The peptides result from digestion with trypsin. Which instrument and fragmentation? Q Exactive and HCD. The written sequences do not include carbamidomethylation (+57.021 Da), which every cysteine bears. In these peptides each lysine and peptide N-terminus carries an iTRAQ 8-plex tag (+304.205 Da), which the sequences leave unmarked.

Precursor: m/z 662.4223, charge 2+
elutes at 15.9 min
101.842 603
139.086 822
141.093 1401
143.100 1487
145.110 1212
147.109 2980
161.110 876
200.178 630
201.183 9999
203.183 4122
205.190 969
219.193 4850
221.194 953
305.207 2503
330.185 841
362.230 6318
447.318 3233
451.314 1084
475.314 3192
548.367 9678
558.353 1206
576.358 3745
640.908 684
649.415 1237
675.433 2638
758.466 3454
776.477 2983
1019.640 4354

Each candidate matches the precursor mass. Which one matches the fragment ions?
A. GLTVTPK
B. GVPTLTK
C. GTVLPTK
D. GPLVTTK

It's A: GLTVTPK. Matched b and y ions: 8 for A, 3 for B, 4 for C and 2 for D.

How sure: almost certain
Fragment matches: b1 = 362.23; a2 = 447.32; y1 = 451.31; b2 = 475.31; y2 = 548.37; b3-H2O = 558.35; b3 = 576.36; y3 = 649.42; b4 = 675.43; b5-H2O = 758.47; b5 = 776.48